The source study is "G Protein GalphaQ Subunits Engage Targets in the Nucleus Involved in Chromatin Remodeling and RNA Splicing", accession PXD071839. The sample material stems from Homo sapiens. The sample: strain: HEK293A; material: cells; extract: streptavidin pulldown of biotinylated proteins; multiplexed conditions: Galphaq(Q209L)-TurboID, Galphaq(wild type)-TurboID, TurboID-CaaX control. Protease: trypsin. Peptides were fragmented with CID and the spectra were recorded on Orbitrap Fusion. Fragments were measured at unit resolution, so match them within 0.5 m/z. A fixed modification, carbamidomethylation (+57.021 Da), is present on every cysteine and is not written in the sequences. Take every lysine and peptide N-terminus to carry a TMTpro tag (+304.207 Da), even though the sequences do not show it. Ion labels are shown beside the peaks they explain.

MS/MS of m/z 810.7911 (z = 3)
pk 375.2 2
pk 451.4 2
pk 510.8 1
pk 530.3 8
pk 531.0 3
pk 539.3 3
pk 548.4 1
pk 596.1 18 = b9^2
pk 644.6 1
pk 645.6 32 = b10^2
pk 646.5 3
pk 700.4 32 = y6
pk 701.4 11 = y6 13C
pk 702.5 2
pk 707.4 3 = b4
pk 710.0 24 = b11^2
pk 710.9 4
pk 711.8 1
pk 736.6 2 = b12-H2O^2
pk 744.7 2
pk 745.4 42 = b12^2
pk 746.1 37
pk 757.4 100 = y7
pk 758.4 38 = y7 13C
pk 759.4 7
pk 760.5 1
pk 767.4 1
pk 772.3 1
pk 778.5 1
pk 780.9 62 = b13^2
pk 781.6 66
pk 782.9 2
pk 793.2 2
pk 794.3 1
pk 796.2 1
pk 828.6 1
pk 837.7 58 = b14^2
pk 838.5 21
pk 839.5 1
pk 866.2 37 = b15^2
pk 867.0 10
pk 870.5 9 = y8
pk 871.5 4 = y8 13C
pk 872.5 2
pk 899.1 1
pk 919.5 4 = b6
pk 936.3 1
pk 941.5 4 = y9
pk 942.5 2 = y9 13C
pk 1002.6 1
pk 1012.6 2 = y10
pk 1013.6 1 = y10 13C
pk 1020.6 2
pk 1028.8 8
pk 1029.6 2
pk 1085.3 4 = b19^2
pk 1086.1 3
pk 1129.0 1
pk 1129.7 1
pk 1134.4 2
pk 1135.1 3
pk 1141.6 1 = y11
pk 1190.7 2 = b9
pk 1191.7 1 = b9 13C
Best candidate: AMEAVLTGLVEAALGPEVLSR
Chance of being right: 0.99
Other possibilities: none
Monoisotopic mass: 2429.3524 Da
Mass error: -0.4 ppm
Explained intensity: 70%
Protein: Telomere length regulation protein TEL2 homolog (TELO2, Q9Y4R8)
Order not shown by the fragments: A1-A4, V5-L6, T7-L9, P16-L19, S20-R21